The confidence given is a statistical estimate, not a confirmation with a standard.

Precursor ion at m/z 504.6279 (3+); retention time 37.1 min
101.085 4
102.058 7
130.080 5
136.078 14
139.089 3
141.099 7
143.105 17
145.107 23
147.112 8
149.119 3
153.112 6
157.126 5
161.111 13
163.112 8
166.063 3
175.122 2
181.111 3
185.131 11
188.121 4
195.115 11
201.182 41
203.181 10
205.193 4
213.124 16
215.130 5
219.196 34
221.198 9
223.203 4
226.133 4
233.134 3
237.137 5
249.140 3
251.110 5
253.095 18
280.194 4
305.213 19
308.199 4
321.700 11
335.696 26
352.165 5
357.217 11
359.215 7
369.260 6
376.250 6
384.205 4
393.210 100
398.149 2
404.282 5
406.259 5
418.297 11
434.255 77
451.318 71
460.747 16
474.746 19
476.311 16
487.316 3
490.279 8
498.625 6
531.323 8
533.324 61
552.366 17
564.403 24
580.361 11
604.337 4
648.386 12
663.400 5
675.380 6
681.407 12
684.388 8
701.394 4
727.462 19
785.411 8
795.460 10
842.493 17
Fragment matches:
  451.32 y1
  564.40 y2
  727.46 y3
  842.49 y4
  490.28 y5 2+
  434.26 b1
  533.32 b2
  335.70 b3 2+
  785.41 b4
  393.21 b4 2+
  474.75 b5 2+
  384.21 b4-H2O 2+
  406.26 a1
  498.63 parent-H2O 3+
  237.14 VH internal
  253.10 HD internal
  136.08 immonium Y
  305.21 whole tag
Putative IDs:
  (+304.21)-EVHDYLK(+304.21) | near certain
PTMs: an iTRAQ 8-plex tag on the N-terminus and an iTRAQ 8-plex tag on K7 | Monoisotopic mass: 1510.8605 Da | Backbone bonds with an ion: 6 of 6

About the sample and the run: Organisms in this study: Lupinus albus and Lupinus mutabilis. Sample conditions: material: embryonic axes; time: 96 h in vitro culture; medium: Heller medium. Cleavage enzyme: trypsin. Spectra from Q Exactive.